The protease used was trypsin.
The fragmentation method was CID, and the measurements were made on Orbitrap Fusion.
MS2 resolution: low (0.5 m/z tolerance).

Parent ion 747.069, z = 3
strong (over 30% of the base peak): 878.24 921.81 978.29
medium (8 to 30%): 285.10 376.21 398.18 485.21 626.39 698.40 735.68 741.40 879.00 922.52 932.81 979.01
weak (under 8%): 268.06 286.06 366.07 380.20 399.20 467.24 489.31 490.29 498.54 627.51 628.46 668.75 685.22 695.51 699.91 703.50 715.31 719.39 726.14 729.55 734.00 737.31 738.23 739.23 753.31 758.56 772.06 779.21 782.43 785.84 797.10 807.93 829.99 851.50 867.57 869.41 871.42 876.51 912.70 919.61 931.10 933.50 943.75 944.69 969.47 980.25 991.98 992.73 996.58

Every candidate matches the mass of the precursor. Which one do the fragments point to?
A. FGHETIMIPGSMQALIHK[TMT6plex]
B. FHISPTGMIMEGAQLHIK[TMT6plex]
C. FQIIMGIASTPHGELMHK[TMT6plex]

Candidate B: FHISPTGMIMEGAQLHIK[TMT6plex].

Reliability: high
Interpreted peaks: 285.10 b2, 376.21 y1, 380.20 b3-H2O, 398.18 b3, 399.20 b3 M+1, 467.24 b4-H2O, 485.21 b4, 489.31 y2, 626.39 y3, 627.51 y3 M+1, 628.46 y9^2+, 698.40 y17^3+, 867.57 y5, 871.42 b8, 878.24 y14^2+, 921.81 y15^2+, 932.81 b17^2+, 978.29 y16^2+